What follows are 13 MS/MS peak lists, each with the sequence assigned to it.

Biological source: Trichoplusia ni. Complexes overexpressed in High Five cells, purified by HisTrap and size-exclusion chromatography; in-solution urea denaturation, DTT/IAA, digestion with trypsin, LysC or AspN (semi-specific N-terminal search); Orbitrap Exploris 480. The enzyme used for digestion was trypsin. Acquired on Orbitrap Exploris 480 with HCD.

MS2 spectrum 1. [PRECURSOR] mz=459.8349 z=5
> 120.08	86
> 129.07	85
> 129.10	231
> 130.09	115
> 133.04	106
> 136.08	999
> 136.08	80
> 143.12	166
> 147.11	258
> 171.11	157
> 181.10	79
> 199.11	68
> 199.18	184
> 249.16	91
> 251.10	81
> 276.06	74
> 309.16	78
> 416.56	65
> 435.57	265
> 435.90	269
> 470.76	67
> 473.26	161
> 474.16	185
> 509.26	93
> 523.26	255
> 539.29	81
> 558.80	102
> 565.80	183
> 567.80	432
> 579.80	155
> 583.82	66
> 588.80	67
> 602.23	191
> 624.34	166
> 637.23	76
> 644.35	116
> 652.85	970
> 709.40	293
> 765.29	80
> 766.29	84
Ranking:
1. AGPTC[+57.0215]DYIIGIGHNRHSWIK	99%
Explained peaks:
y1: 147.11
y7^2+: 470.76
y8^2+: 539.29
y9^2+: 567.80
y10^2+: 624.34
y10^3+: 416.56
y11^2+: 652.85
y11^3+: 435.57
y12^2+: 709.40
y12^3+: 473.26
b2: 129.07
b6: 602.23
b7: 765.29
y1-H2O: 129.10
y1-NH3: 130.09
y9-H2O^2+: 558.80
y11-NH3^2+: 644.35
b4-H2O: 309.16
int IG-CO: 143.12
int IG: 171.11
int PT-H2O: 181.10
int PT: 199.11
int C[+57.0215]D: 276.06
int PTC[+57.0215]D: 474.16
int PTC[+57.0215]DY: 637.23
imm. C(cam): 133.04
imm. Y: 136.08
y11^3+ iso1: 435.90

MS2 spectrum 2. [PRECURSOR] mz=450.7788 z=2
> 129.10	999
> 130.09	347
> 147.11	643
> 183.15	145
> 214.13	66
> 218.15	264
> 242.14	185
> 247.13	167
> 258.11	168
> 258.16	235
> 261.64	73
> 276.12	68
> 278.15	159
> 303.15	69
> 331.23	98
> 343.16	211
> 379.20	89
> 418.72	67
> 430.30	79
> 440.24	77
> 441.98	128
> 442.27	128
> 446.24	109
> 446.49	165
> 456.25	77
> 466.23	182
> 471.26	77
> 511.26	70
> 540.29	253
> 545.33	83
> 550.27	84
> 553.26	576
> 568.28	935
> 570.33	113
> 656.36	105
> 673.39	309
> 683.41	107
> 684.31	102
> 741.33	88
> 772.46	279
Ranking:
1. KVQDVLAK	99%
Explained peaks:
y1: 147.11
y2: 218.15
y3: 331.23
y4: 430.30
y5: 545.33
y6: 673.39
y7: 772.46
b4: 471.26
b5: 570.33
b6: 683.41
y1-H2O: 129.10
y1-NH3: 130.09
y6-NH3: 656.36
precursor-NH3^2+: 442.27
int VQD: 343.16
int QDVL: 456.25

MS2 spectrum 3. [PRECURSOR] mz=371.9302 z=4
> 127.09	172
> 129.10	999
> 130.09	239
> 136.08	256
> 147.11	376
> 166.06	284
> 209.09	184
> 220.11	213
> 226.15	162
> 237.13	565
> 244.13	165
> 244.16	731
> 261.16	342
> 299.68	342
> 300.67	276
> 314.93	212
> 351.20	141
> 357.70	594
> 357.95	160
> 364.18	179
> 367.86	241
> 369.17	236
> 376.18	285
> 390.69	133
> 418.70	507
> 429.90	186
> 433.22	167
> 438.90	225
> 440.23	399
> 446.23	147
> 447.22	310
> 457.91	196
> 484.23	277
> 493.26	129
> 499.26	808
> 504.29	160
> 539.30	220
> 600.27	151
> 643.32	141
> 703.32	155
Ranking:
1. VHQGEREMAADNK	90%
Explained peaks:
y1: 147.11
y2: 261.16
y3: 376.18
y4: 447.22
b2: 237.13
b7^2+: 418.70
b8^2+: 484.23
y1-H2O: 129.10
y1-NH3: 130.09
y2-NH3: 244.13

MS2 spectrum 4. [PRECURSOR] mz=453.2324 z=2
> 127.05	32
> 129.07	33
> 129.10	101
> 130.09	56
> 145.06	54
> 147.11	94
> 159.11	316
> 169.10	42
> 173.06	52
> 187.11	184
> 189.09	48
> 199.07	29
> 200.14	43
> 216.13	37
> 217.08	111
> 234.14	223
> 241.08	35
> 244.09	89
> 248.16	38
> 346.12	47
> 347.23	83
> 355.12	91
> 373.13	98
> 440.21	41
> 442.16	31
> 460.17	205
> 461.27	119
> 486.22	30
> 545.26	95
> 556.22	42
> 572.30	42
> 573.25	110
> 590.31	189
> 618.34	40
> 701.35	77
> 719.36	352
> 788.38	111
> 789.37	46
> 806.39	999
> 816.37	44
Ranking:
1. VSEENISK	99%
Explained peaks:
y1: 147.11
y2: 234.14
y3: 347.23
y4: 461.27
y5: 590.31
y6: 719.36
y7: 806.39
b2: 187.11
y1-H2O: 129.10
y1-NH3: 130.09
y2-H2O: 216.13
y5-H2O: 572.30
y6-H2O: 701.35
y7-H2O: 788.38
b2-H2O: 169.10
a2: 159.11
int SE-CO: 189.09
int SE-H2O: 199.07
int SE: 217.08
int EN: 244.09
int SEE: 346.12
int EEN-H2O: 355.12
int EEN: 373.13
int SEEN: 460.17
int EENI: 486.22

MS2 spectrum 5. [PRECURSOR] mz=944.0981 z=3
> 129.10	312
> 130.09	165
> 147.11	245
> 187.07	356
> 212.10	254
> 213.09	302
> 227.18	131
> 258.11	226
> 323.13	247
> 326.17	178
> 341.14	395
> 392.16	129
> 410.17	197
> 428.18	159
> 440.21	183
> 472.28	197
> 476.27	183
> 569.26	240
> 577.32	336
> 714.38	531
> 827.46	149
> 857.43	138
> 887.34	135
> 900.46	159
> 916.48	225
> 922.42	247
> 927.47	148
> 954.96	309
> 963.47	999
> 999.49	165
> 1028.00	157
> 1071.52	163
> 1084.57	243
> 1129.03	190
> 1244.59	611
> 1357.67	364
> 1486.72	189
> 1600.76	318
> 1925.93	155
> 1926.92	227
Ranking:
1. EGATSEDSGAPDLNELC[+57.0215]EQIHTSLEK	99%
Explained peaks:
y1: 147.11
y4: 476.27
y5: 577.32
y6: 714.38
y7: 827.46
y9: 1084.57
y10: 1244.59
y11: 1357.67
y12: 1486.72
y13: 1600.76
y14^2+: 857.43
y16: 1925.93
y16^2+: 963.47
b2: 187.07
b3: 258.11
y1-H2O: 129.10
y1-NH3: 130.09
y16-NH3^2+: 954.96
b4-H2O: 341.14
b5-H2O: 428.18
b10-H2O: 887.34
int PD: 213.09
int PDL: 326.17
int PDLN: 440.21
int PDLNE: 569.26
y16 iso1: 1926.92

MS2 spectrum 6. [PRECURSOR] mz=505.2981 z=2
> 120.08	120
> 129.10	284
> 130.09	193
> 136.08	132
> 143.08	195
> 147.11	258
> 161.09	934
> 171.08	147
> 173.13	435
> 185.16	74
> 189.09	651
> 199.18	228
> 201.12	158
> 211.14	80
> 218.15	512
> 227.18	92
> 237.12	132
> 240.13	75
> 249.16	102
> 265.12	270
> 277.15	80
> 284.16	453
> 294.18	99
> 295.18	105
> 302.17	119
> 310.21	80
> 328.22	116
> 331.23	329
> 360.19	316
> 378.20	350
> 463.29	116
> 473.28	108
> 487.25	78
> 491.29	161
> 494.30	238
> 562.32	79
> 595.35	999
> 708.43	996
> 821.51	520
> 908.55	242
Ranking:
1. TSLITYIAK	99%
Explained peaks:
y1: 147.11
y2: 218.15
y3: 331.23
y4: 494.30
y5: 595.35
y6: 708.43
y7: 821.51
y8: 908.55
b2: 189.09
b3: 302.17
y1-H2O: 129.10
y1-NH3: 130.09
y2-NH3: 201.12
b2-H2O: 171.08
b3-H2O: 284.16
a2: 161.09
int LI-CO: 199.18
int LI: 227.18
int TY-CO: 237.12
int YI-CO: 249.16
int TY: 265.12
int YI: 277.15
int LIT-H2O: 310.21
int LIT: 328.22
int ITY-H2O: 360.19
int ITY: 378.20
int LITY: 491.29
imm. Y: 136.08

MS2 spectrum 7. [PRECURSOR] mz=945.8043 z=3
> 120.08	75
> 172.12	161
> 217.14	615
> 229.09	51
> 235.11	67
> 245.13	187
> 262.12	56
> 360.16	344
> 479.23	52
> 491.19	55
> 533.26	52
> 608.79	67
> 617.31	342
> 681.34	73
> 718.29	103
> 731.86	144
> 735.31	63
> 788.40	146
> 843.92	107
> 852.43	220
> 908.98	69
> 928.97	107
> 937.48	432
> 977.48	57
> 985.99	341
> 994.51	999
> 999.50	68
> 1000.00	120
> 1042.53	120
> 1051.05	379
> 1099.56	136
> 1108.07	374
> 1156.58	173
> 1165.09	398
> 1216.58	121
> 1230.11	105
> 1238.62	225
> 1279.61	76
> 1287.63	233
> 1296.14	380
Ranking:
1. MLDFNNINGLQLTQPATQGGYGGRRN	99%
Explained peaks:
y10^2+: 533.26
y12^2+: 617.31
y13^2+: 681.34
y14^2+: 731.86
y15^2+: 788.40
y16^2+: 852.43
y17^2+: 908.98
y18^2+: 937.48
y19^2+: 994.51
y20^2+: 1051.05
y21^2+: 1108.07
y22^2+: 1165.09
y23^2+: 1238.62
y24^2+: 1296.14
b2: 245.13
b3: 360.16
b6: 735.31
y12-NH3: 1216.58
y12-NH3^2+: 608.79
y16-NH3^2+: 843.92
y18-NH3^2+: 928.97
y19-NH3^2+: 985.99
y20-NH3^2+: 1042.53
y21-NH3^2+: 1099.56
y22-NH3^2+: 1156.58
y23-NH3^2+: 1230.11
y24-NH3^2+: 1287.63
b6-NH3: 718.29
a2: 217.14
int NN: 229.09
int FN: 262.12
int DFNN: 491.19
imm. F: 120.08

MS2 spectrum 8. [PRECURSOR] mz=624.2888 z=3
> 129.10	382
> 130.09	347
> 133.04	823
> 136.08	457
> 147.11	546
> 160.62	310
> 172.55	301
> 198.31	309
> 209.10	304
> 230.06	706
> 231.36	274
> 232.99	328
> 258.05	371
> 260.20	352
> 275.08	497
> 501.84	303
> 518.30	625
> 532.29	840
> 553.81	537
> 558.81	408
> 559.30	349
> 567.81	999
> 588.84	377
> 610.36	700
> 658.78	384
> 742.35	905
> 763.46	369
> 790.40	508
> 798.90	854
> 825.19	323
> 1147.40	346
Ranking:
1. C[+57.0215]NLC[+57.0215]DRVYTNNSNLK	90%
Explained peaks:
y1: 147.11
y2: 260.20
y7: 790.40
y12^2+: 742.35
y13^2+: 798.90
b2: 275.08
y1-H2O: 129.10
y1-NH3: 130.09
b2-NH3: 258.05
a1: 133.04
imm. Y: 136.08

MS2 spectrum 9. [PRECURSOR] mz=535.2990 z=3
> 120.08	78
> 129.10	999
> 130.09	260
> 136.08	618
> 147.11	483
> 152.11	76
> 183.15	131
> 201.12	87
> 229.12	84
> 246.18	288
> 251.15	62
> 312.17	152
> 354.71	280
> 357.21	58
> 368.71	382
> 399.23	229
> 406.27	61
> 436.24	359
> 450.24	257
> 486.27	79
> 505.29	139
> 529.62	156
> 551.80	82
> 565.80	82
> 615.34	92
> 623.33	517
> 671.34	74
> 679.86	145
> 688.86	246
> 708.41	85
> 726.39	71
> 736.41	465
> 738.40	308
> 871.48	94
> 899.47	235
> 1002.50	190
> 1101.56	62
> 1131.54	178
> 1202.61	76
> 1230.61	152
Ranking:
1. KVEFENRQVVEVK	99%
Explained peaks:
y1: 147.11
y2: 246.18
y11^2+: 688.86
y12^2+: 738.40
b3: 357.21
b9^2+: 565.80
b10^2+: 615.34
b11^2+: 679.86
y1-H2O: 129.10
y1-NH3: 130.09
b4-H2O: 486.27
b11-NH3^2+: 671.34
precursor-NH3^3+: 529.62
imm. F: 120.08

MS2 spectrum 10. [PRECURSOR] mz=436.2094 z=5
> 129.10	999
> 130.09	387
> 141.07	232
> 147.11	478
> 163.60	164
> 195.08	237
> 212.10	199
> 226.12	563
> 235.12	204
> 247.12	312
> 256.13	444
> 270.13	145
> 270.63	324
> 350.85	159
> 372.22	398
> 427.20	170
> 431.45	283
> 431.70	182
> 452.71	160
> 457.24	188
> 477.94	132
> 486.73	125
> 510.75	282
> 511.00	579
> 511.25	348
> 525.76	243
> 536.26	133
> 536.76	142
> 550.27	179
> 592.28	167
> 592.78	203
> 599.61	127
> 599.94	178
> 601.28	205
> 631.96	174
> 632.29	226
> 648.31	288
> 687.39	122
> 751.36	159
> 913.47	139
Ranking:
1. HPGGRGNAGGEHHHRINMDK	90%
Explained peaks:
y1: 147.11
y7: 913.47
y7^2+: 457.24
y8^2+: 525.76
y8^3+: 350.85
y13^2+: 751.36
y18^3+: 648.31
b2: 235.12
y1-H2O: 129.10
y1-NH3: 130.09
int PGG: 212.10

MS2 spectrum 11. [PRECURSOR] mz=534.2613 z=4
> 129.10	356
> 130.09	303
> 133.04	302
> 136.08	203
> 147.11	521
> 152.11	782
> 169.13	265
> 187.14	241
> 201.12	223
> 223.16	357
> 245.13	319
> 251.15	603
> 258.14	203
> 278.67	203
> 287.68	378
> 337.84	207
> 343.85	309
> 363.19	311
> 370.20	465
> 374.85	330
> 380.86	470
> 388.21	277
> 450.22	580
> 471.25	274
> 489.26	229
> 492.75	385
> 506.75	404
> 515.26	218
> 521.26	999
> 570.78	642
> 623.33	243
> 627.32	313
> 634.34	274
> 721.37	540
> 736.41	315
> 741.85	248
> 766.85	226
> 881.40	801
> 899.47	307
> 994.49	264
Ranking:
1. HIHTLESGHQIC[+57.0215]SLASSEK	90%
Explained peaks:
y1: 147.11
y3: 363.19
y4: 450.22
y5: 521.26
y6: 634.34
y7: 721.37
y8: 881.40
y9: 994.49
y14^2+: 766.85
b2: 251.15
b3: 388.21
b4: 489.26
b4^2+: 245.13
b9^2+: 506.75
b10^2+: 570.78
b10^3+: 380.86
b11^2+: 627.32
y1-H2O: 129.10
y1-NH3: 130.09
y2-H2O: 258.14
b3-H2O: 370.20
b4-H2O: 471.25
b13-H2O^2+: 741.85
a2: 223.16
int SL: 201.12
imm. C(cam): 133.04

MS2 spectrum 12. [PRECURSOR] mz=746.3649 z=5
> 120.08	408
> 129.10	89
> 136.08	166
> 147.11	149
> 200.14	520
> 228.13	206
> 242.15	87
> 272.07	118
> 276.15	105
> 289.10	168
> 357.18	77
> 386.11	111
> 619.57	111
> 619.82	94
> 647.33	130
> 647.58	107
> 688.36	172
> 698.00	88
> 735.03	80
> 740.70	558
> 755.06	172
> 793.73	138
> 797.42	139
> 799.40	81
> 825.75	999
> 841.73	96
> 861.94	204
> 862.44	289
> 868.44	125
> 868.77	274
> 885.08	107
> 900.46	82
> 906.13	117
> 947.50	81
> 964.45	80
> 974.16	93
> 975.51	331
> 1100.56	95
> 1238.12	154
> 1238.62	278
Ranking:
1. NIEC[+57.0215]QYGFIQPDSLPFRFASGGGRELHFVEEK	90%
Explained peaks:
y1: 147.11
y2: 276.15
y18^3+: 688.36
y20^3+: 755.06
y22^2+: 1238.12
y22^3+: 825.75
y23^3+: 868.44
y24^3+: 906.13
y26^3+: 974.16
b2: 228.13
b3: 357.18
y1-H2O: 129.10
a2: 200.14
int IQ: 242.15
int C[+57.0215]Q: 289.10
imm. F: 120.08
imm. Y: 136.08
y23^3+ iso1: 868.77
y22^2+ iso1: 1238.62

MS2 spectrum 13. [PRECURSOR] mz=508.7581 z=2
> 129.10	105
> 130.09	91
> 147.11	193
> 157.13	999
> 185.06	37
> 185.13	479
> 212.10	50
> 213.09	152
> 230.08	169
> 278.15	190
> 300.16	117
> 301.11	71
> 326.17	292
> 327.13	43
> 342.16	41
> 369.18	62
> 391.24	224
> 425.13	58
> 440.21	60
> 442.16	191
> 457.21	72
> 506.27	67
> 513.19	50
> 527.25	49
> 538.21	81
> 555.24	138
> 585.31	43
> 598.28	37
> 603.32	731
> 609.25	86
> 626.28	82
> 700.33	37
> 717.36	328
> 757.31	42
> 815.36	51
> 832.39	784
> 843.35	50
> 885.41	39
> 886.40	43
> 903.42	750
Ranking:
1. LADNPDLMK	99%
Explained peaks:
y1: 147.11
y2: 278.15
y3: 391.24
y4: 506.27
y5: 603.32
y6: 717.36
y7: 832.39
y8: 903.42
b2: 185.13
b3: 300.16
b6: 626.28
y1-H2O: 129.10
y1-NH3: 130.09
y5-H2O: 585.31
y6-NH3: 700.33
y7-NH3: 815.36
y8-H2O: 885.41
y8-NH3: 886.40
b6-NH3: 609.25
a2: 157.13
a6: 598.28
int NP: 212.10
int PD: 213.09
int DN: 230.08
int ADN: 301.11
int PDL: 326.17
int DNP: 327.13
int NPDL: 440.21
int DNPD: 442.16
int PDLM: 457.21